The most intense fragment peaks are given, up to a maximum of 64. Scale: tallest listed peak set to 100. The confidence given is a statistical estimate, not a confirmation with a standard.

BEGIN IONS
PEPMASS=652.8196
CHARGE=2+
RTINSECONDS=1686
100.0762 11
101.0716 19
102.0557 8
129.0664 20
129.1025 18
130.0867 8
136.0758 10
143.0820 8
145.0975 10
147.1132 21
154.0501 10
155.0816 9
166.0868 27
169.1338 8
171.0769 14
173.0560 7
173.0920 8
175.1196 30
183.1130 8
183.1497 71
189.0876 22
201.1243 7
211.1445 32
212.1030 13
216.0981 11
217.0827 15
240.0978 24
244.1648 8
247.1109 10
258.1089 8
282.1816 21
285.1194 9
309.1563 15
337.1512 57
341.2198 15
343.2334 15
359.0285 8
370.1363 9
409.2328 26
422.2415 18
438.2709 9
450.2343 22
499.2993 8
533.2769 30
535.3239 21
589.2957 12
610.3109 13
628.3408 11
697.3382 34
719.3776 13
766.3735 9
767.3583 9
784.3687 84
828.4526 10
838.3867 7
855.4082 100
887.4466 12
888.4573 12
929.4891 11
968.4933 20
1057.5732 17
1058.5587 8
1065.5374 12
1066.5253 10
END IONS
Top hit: [Gln->pyro-Glu]-QQPLASSSNPHR
Confidence: confident
Molecular formula: C54H85N19O19
Calculated mass: 1303.6269 Da
Error: -1.7 ppm
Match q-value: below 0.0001
Source protein: Protein CASC3 (btz, A0A0B4KH64)
Taxon: Drosophila melanogaster
Assignments: 175.12 [y1] | 409.23 [y3] | 610.31 [y5] | 697.34 [y6] | 784.37 [y7] | 855.41 [y8] | 968.49 [y9] | 1065.54 [y10] | 533.28 [y10²⁺] | 240.10 [b2] | 337.15 [b3] | 450.23 [b4] | 838.39 [y8-NH3] | 212.10 [a2] | 309.16 [a3] | 422.24 [a4] | 183.15 [int. PL-CO] | 211.14 [int. PL] | 282.18 [int. PLA] | 101.07 [imm(Q)]

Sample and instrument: Taxon: Drosophila melanogaster. The digestion used trypsin. Instrument used: Q Exactive. Fragmentation used: HCD.